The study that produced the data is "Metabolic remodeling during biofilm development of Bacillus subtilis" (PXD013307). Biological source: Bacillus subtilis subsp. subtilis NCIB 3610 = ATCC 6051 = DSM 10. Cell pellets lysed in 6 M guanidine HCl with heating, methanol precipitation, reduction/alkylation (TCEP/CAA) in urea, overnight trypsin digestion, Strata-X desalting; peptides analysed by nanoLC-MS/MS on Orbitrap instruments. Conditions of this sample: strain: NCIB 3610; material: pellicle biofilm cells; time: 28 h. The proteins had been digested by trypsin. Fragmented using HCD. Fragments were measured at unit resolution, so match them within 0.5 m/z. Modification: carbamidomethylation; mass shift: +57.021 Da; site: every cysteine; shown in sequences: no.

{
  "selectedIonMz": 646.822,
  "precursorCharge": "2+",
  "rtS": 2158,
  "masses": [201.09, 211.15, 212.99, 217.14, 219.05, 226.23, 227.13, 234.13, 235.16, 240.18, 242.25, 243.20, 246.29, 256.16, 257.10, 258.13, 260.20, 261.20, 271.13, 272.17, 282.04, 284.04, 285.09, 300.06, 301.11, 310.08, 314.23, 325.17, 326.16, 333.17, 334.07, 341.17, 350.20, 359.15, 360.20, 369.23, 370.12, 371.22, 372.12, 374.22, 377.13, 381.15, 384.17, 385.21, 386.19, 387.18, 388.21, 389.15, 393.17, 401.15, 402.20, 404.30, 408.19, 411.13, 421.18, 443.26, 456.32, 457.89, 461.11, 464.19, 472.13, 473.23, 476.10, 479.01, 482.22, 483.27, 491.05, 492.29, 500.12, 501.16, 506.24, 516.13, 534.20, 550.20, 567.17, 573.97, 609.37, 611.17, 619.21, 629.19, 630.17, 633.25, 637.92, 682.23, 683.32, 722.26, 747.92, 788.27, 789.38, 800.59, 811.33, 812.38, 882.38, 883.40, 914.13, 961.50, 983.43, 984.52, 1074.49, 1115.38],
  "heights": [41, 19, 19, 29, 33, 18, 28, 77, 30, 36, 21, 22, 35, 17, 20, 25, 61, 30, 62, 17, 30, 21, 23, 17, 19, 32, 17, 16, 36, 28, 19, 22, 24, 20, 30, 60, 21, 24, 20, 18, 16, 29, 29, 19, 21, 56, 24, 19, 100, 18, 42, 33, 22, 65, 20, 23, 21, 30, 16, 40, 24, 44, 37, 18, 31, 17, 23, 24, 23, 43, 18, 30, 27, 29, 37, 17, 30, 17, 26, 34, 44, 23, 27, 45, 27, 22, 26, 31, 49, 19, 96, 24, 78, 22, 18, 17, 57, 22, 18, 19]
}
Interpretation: [Gln->pyro-Glu]-QVVTAEDYAVSK
Est. probability: 0.99
Modifications: cyclisation to pyroglutamate on the N-terminus | Intensity explained: 31% | Cleavages seen: 9 of 11 | From protein: Phosphoglucomutase (pgcA, P18159) | Species: Bacillus subtilis | Neutral mass: 1291.629 Da
Fragment assignments:
234.13 → y2
333.17 → y3
404.30 → y4
567.17 → y5
682.23 → y6
811.33 → y7
882.38 → y8
983.43 → y9
492.29 → y9^2
211.15 → b2
310.08 → b3
411.13 → b4
482.22 → b5
611.17 → b6
386.19 → y4-18
550.20 → y5-17
393.17 → b4-18
464.19 → b5-18
637.92 → precursor-18^2
812.38 → y7 isotope
883.40 → y8 isotope
984.52 → y9 isotope